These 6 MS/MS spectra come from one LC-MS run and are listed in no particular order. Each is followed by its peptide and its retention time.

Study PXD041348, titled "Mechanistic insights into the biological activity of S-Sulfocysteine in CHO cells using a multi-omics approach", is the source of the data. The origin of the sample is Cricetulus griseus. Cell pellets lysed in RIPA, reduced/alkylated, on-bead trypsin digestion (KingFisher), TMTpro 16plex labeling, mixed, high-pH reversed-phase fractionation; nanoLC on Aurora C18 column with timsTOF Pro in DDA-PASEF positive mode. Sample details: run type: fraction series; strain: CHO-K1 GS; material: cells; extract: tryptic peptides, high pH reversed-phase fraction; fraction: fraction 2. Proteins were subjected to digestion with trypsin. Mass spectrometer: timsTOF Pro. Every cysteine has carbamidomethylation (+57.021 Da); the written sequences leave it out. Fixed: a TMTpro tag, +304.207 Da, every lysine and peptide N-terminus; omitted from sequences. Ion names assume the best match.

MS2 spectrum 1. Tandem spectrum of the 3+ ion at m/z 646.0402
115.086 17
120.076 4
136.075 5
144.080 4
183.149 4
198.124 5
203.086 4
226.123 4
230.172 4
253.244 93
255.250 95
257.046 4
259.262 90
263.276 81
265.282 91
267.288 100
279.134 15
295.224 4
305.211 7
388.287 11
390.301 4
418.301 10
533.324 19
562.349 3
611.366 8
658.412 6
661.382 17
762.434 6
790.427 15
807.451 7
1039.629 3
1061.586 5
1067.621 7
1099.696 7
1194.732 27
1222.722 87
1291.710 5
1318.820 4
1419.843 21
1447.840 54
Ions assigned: 279.134 is y2, 418.301 is b1, 533.324 is b2, 661.382 is b3, 790.427 is b4, 1222.722 is b5, 1447.840 is b7, 390.301 is a1, 762.434 is a4, 1194.732 is a5, 1419.843 is a7, 136.075 is Imm-Y
What it could be:
* IDQEKPQPIPY [firm]
Elution time: 105.8 minutes

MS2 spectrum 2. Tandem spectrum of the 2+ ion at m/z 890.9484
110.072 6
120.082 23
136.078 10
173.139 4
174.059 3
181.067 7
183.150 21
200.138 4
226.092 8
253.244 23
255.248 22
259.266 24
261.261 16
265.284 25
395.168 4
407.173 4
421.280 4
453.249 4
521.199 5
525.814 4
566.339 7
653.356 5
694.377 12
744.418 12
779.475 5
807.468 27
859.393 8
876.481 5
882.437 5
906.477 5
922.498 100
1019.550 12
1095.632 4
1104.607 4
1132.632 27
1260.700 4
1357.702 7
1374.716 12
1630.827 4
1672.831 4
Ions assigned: 521.199 is y4, 859.393 is y7, 694.377 is b3, 807.468 is b4, 922.498 is b5, 1019.550 is b6, 1132.632 is b7, 1260.700 is b8, 1374.716 is b9, 1357.702 is b9-NH3, 1630.827 is b11-NH3, 779.475 is a4, 882.437 is precursor-NH3++, 453.249 is internal-PLQN, 120.082 is Imm-F
What it could be:
* QNFIDPLQNLCD [firm]
Elution time: 150.6 minutes

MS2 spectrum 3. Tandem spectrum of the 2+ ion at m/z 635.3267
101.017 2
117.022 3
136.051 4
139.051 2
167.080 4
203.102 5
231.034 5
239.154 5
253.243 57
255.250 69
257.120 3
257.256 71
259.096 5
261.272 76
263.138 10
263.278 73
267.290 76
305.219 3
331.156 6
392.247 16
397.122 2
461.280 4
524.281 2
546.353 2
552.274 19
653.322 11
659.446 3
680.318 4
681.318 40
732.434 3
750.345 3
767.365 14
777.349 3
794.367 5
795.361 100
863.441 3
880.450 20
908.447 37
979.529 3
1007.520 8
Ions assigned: 263.138 is y2, 392.247 is b1, 552.274 is b2, 681.318 is b3, 795.361 is b4, 908.447 is b5, 1007.520 is b6, 777.349 is b4-H2O, 524.281 is a2, 653.322 is a3, 767.365 is a4, 880.450 is a5
What it could be:
* SCENLVPF [firm]
Elution time: 127.6 minutes

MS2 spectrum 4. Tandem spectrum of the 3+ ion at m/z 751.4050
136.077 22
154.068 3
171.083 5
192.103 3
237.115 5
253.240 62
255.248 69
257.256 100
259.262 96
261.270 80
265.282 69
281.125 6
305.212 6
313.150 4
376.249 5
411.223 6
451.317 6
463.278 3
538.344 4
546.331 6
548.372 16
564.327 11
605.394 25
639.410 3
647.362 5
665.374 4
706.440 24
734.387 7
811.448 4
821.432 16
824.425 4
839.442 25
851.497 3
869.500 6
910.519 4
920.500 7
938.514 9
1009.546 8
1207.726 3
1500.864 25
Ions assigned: 451.317 is y1, 548.372 is y2, 605.394 is y3, 706.440 is y4, 869.500 is y5, 376.249 is b1, 463.278 is b2, 564.327 is b3, 665.374 is b4, 839.442 is b6, 938.514 is b7, 1009.546 is b8, 851.497 is y5-H2O, 647.362 is b4-H2O, 734.387 is b5-H2O, 821.432 is b6-H2O, 920.500 is b7-H2O, 811.448 is a6, 910.519 is a7, 136.077 is Imm-Y, 305.212 is cleaved tag
What it could be:
* ASTTSSVASGTEYTGPK [firm]
Elution time: 77.6 minutes

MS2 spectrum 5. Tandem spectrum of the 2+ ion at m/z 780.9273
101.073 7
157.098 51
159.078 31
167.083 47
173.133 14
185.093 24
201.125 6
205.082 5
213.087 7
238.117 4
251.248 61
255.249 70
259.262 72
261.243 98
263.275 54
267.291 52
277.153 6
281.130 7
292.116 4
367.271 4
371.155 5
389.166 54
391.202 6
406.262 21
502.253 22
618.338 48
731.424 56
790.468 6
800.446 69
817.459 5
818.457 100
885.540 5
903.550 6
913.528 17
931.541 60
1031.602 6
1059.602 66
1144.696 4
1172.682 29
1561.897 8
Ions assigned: 205.082 is y2, 292.116 is y3, 389.166 is y4, 502.253 is y5, 406.262 is b1, 618.338 is b3, 731.424 is b4, 818.457 is b5, 931.541 is b6, 1059.602 is b7, 1172.682 is b8, 371.155 is y4-H2O, 800.446 is b5-H2O, 913.528 is b6-H2O, 903.550 is a6, 1031.602 is a7, 1144.696 is a8, 157.098 is internal-PS-CO, 159.078 is internal-SA, 167.083 is internal-PS-H2O, 185.093 is internal-PS, 201.125 is internal-LS, 213.087 is internal-PD
What it could be:
* TPDLSIQLPSAD [firm]
Elution time: 136.3 minutes

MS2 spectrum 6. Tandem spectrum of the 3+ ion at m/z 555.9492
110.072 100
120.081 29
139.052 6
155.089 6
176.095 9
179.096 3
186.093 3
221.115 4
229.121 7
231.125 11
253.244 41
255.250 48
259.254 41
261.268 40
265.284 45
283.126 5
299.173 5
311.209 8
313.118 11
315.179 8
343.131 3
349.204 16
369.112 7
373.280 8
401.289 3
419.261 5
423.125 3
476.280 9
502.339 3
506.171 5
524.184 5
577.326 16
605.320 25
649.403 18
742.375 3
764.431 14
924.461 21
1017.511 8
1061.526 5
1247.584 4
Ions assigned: 401.289 is y3, 502.339 is y4, 649.403 is y5, 764.431 is y6, 924.461 is y7, 1061.526 is y8, 1247.584 is y10, 419.261 is b1, 476.280 is b2, 605.320 is b3, 742.375 is b4, 577.326 is a3, 524.184 is internal-CDFT, 110.072 is Imm-H, 120.081 is Imm-F
What it could be:
* NGEHCDFTILR [firm]
Elution time: 77.7 minutes